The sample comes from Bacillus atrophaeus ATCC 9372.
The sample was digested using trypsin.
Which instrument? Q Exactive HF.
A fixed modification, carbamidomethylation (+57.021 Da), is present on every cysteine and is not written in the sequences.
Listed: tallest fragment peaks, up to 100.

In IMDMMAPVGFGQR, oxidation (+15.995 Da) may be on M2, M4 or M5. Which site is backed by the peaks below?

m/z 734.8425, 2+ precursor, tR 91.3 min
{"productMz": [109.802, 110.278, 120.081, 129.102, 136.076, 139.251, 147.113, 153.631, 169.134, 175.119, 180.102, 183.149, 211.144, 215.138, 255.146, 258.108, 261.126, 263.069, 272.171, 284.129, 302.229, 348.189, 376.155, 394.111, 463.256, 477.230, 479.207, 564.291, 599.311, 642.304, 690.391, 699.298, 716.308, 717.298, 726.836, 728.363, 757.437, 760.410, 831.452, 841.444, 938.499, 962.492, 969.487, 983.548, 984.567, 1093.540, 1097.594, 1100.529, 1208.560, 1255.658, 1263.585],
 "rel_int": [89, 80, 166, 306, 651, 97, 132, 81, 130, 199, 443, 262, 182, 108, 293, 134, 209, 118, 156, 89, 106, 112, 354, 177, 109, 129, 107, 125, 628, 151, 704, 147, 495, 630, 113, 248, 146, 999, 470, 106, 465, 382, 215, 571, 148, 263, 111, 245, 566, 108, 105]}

The ions b_3 at 376.155, y_10 at 1093.540 and y_11 at 1208.560 fit M2 and not M4. Putting the modification on M2 matches b_3 at 376.155, y_9 at 962.492 and y_11 at 1208.560; putting it on M5 does not. Answer: M2 (IM(ox)DMMAPVGFGQR).

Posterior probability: 0.99
Marked peaks:
y_1	175.119
y_5	564.291
y_7	760.410
y_8	831.452
y_9	962.492
y_10	1093.540
y_11	1208.560
b_2	261.126
b_3	376.155
int M(ox)DM	394.111
imm. F	120.081